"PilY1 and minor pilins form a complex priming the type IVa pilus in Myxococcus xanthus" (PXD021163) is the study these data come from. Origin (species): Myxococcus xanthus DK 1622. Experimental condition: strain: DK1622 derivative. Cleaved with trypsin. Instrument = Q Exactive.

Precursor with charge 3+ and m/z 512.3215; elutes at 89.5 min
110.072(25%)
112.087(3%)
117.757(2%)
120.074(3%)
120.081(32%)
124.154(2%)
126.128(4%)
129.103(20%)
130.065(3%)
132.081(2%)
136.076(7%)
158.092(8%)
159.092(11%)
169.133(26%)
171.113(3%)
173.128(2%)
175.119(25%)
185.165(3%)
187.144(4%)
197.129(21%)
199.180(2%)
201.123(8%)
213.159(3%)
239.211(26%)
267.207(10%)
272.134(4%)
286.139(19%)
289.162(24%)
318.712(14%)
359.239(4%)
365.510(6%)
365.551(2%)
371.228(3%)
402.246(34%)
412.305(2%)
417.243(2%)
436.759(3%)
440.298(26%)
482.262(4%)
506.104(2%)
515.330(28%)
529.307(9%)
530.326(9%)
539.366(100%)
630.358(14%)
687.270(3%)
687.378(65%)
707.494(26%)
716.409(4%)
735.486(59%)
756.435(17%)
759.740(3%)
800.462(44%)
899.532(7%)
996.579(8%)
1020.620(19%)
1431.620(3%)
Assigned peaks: y_1 +R at 175.119, y_3 +GG at 289.162, y_4 +I at 402.246, y_5 +I at 515.330, y_6 +D at 630.358, y_7 +G at 687.378, y_8 +L at 800.462, y_9 +V at 899.532, y_10 +P at 996.579, b_4 at 440.298, b_5 +V at 539.366, b_6^2 +P at 318.712, b_7 +V at 735.486, b_10 +LGD at 1020.620, y_1-NH3 at 158.092, y_3-NH3 at 272.134, b_7-H2O^2 at 359.239, a_4 at 412.305, a_7 at 707.494, int(VP-CO) at 169.133, int(AV) at 171.113, int(VL-CO) at 185.165, int(VP) at 197.129, int(VL) at 213.159, int(LGD) at 286.139, int(PVLGD) at 482.262, imm R-NH3 at 112.087
Rank 1: RIAVVPVLGDIIGGR
Match probability: 99%
Elemental formula: C69H123N21O18; Calculated monoisotopic mass: 1533.9355 Da; Precursor mass error: +4.7 ppm; Matched intensity: 72%; Bond coverage: 10 of 14; Stretches of unproven order: R1-V4